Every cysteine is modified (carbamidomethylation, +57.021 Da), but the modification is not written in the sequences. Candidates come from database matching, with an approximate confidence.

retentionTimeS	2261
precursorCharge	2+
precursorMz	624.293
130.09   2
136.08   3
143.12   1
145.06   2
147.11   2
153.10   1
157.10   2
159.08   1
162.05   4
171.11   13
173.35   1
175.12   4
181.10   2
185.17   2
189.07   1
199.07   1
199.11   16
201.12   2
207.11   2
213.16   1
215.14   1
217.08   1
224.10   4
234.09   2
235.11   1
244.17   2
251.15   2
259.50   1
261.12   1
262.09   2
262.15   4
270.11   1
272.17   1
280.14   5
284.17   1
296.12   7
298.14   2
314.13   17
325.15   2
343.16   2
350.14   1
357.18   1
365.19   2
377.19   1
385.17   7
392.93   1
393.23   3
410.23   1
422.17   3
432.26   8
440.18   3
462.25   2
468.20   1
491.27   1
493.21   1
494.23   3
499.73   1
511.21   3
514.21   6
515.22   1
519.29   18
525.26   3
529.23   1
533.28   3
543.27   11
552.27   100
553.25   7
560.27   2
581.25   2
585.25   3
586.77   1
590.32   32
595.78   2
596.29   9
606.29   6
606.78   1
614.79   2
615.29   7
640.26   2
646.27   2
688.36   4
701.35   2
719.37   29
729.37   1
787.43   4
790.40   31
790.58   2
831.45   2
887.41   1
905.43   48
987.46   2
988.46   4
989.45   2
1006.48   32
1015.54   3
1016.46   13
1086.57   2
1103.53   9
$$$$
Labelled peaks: 175.12 is y1 +R; 262.15 is y2 +S; 432.26 is y4 +GL; 519.29 is y5 +S; 590.32 is y6 +A; 719.37 is y7 +E; 790.40 is y8 +A; 905.43 is y9 +D; 1006.48 is y10 +T; 1103.53 is y11 +P; 552.27 is y11++; 595.78 is y12++ +S; 145.06 is b2 +GS; 343.16 is b4 +PT; 529.23 is b6 +DA; 701.35 is y7-H2O; 988.46 is y10-H2O; 989.45 is y10-NH3; 543.27 is y11-H2O++; 586.77 is y12-H2O++; 224.10 is b3-H2O; 325.15 is b4-H2O; 440.18 is b5-H2O; 511.21 is b6-H2O; 640.26 is b7-H2O; 615.29 is parent-H2O++; 143.12 is internal-GL-CO; 159.08 is internal-AS; 171.11 is internal-GL; 181.10 is internal-PT-H2O; 199.07 is internal-TD-H2O; 199.11 is internal-PT; 201.12 is internal-LS; 217.08 is internal-TD; 296.12 is internal-PTD-H2O; 314.13 is internal-PTD; 385.17 is internal-PTDA; 514.21 is internal-PTDAE; 585.25 is internal-PTDAEA
Best candidate: GSPTDAEASGLSR - 99%
PTMs: none
Chemical formula: C49H82N16O22
Calculated mass: 1246.5790 Da
Explained intensity: 76%
Bonds covered: 11 of 12
Residues whose order the peaks leave open: G10-L11

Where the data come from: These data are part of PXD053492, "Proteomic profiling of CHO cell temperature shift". The biological source of the sample is Cricetulus griseus. Sample conditions: strain: CHO-K1 (monoclonal antibody producing); material: cells; medium: SFM-II; treatment: 37 °C (no shift). The digestion used trypsin. These are HCD spectra acquired on Orbitrap Eclipse.